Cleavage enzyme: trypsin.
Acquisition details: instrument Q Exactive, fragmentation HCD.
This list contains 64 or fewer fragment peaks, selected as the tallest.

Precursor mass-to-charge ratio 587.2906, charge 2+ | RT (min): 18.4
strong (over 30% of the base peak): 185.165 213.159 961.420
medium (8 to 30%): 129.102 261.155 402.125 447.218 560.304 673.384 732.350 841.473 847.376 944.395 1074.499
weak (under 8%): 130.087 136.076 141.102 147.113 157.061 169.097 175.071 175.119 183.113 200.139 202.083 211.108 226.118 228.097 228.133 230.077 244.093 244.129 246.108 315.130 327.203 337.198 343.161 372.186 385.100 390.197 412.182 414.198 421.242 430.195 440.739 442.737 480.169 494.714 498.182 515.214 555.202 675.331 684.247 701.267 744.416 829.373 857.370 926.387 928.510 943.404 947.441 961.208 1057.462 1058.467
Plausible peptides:
1. VLNS[+27.9949]GDLGENK: 0.90
Modifications: formylation on S4
Chemical formula: C48H80N14O20
Share of listed intensity explained: 78%
Backbone bonds with an ion: 10 of 10
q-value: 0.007
Order not fixed by the main ion series: none
Peaks accounted for: y1-H2O+ 129.102, y1-NH3+ 130.087, y1+ 147.113, a2+ 185.165, internal-LN-CO 200.139, internal-NS[+27.9949]-CO 202.083, b2+ 213.159, internal-LN 228.133, internal-NS[+27.9949] 230.077, internal-EN 244.093, y2-NH3+ 244.129, y2+ 261.155, b3+ 327.203, internal-LNS[+27.9949] 343.161, y3-H2O+ 372.186, y3+ 390.197, internal-NS[+27.9949]GD 402.125, internal-LGEN 414.198, y4-NH3+ 430.195, y4+ 447.218, y5+ 560.304, y6+ 675.331, y7+ 732.350, y8-H2O+ 829.373, y8+ 847.376, y9-H2O+ 943.404, y9-NH3+ 944.395, y9+ 961.420, y10+ 1074.499